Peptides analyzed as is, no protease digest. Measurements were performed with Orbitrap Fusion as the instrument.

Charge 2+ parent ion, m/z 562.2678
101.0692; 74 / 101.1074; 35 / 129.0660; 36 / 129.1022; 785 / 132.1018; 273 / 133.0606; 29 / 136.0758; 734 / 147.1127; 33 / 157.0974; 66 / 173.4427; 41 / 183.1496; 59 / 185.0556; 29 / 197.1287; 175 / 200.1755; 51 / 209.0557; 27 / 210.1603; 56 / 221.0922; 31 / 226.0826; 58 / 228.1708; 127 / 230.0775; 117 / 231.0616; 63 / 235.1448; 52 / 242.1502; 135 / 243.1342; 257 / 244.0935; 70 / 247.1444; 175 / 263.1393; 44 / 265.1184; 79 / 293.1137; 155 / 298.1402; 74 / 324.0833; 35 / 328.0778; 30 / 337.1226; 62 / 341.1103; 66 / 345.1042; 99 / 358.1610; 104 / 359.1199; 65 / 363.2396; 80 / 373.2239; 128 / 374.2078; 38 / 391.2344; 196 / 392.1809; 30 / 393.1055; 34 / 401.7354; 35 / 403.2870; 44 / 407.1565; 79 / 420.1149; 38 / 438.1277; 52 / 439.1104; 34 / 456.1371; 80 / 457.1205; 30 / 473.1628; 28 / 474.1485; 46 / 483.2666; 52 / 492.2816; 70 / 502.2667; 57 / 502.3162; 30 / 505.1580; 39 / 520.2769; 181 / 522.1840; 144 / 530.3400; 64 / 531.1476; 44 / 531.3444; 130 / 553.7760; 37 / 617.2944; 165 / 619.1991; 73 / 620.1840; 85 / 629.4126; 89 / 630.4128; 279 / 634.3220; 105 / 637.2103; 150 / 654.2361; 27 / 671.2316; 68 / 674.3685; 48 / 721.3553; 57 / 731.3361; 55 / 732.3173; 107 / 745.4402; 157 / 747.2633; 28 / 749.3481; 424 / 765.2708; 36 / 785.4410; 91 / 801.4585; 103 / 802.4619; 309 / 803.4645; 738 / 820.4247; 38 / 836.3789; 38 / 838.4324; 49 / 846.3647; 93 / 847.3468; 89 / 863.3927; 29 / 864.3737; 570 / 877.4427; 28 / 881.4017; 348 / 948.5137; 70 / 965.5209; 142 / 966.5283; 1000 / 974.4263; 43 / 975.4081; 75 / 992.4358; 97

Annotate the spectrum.
101.1074 (a1) | 132.1018 (y1) | 136.0758 (immonium Y) | 200.1755 (a2) | 210.1603 (b2-H2O) | 228.1708 (b2) | 242.1502 (y2-H2O) | 243.1342 (y2-NH3) | 341.1103 (internal-END-H2O) | 345.1042 (internal-NDD) | 358.1610 (y3-NH3) | 359.1199 (internal-END) | 363.2396 (a3) | 373.2239 (b3-H2O) | 374.2078 (b3-NH3) | 391.2344 (b3) | 392.1809 (internal-VYE) | 407.1565 (internal-YEN) | 473.1628 (internal-NDDQ) | 474.1485 (internal-ENDD) | 492.2816 (a4) | 502.2667 (b4-H2O) | 520.2769 (b4) | 522.1840 (internal-YEND) | 617.2944 (b5-NH3) | 634.3220 (b5) | 721.3553 (a6) | 731.3361 (b6-H2O) | 732.3173 (b6-NH3) | 749.3481 (b6) | 836.3789 (a7) | 846.3647 (b7-H2O) | 847.3468 (b7-NH3) | 864.3737 (b7) | 974.4263 (b8-H2O) | 975.4081 (b8-NH3) | 992.4358 (b8)

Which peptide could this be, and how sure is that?
KVYENDDQL [confident, 99%]